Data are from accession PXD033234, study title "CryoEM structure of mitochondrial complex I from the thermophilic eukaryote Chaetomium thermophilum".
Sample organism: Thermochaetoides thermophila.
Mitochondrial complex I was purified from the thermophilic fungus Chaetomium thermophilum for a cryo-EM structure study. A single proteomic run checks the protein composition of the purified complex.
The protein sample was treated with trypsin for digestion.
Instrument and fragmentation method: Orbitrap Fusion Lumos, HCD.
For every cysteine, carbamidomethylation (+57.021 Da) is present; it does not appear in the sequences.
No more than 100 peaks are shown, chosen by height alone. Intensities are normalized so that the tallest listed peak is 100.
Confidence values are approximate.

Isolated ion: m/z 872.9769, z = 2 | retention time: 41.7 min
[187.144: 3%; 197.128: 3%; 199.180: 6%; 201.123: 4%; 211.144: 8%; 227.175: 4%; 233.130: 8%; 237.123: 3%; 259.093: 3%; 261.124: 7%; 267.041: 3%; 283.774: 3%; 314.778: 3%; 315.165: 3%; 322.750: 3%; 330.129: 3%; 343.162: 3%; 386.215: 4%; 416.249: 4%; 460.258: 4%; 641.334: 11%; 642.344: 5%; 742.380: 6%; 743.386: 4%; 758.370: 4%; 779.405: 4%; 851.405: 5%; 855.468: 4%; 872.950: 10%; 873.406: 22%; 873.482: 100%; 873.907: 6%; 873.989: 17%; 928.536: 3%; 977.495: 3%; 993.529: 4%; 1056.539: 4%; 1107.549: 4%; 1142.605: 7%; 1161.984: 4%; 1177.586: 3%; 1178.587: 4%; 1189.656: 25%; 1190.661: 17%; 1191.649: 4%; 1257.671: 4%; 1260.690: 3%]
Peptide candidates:
#1 IIEEAPVTIASPTTFR	0.90
Molecular formula: C79H129N19O25
Precursor mass error: -0.8 ppm
Matched intensity: 18%
Backbone bonds with an ion: 5 of 15
Protein match: Acetyl-CoA carboxylase-like protein (CTHT_0021690, G0S3L5)
Position in protein: 326-341
Protein's organism: Chaetomium thermophilum
Peak assignments: 199.180 [a2] | 227.175 [b2] | 330.129 [internal-EEA] | 779.405 [y7] | 993.529 [y9] | 1189.656 [y11] | 1190.661 [y11 isotope] | 1260.690 [y12]